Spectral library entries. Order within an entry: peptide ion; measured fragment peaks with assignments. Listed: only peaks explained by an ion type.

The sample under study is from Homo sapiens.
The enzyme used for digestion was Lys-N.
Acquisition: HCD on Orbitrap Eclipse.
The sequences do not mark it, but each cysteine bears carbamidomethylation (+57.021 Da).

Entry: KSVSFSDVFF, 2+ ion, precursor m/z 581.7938
(120.081, 100) (immonium F)
(166.086, 25) (y1)
(235.108, 3) (internal SF)
(313.153, 14) (y2)
(315.204, 3) (b3)
(549.299, 4) (b5)
(733.348, 4) (b7-H2O)
(751.361, 19) (b7)
(822.431, 5) (a8)
(832.424, 4) (b8-H2O)
(833.401, 3) (b8-NH3)
(850.430, 20) (b8)
(997.502, 4) (b9)
Estimated probability: 0.99

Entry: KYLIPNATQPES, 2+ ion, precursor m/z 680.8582
(136.075, 3) (immonium Y)
(199.107, 26) (internal PE-CO)
(209.093, 3) (internal PE-H2O)
(212.103, 11) (internal PN)
(217.082, 12) (y2-H2O)
(227.102, 66) (internal PE)
(230.113, 6) (internal TQ)
(235.092, 11) (y2)
(264.172, 4) (a2)
(277.155, 8) (internal YL)
(283.139, 17) (internal PNA)
(292.165, 5) (b2)
(301.152, 3) (internal ATQ)
(314.134, 13) (y3-H2O)
(332.145, 100) (y3)
(377.254, 4) (a3)
(384.188, 8) (internal PNAT)
(387.239, 7) (b3-H2O)
(400.738, 3) (b7^2+)
(405.251, 15) (b3)
(442.190, 7) (y4-H2O)
(490.339, 23) (a4)
(500.330, 6) (b4-H2O)
(501.312, 4) (b4-NH3)
(512.245, 43) (internal PNATQ)
(518.333, 63) (b4)
(609.295, 3) (internal PNATQP)
(671.855, 4) (parent-H2O^2+)
(729.427, 9) (b6)
(800.466, 10) (b7)
(826.359, 4) (y8-NH3)
(843.381, 20) (y8)
(883.506, 10) (b8-H2O)
(901.516, 13) (b8)
(1001.581, 6) (a9)
(1011.560, 10) (b9-H2O)
(1012.547, 9) (b9-NH3)
(1029.574, 45) (b9)
Estimated probability: 0.99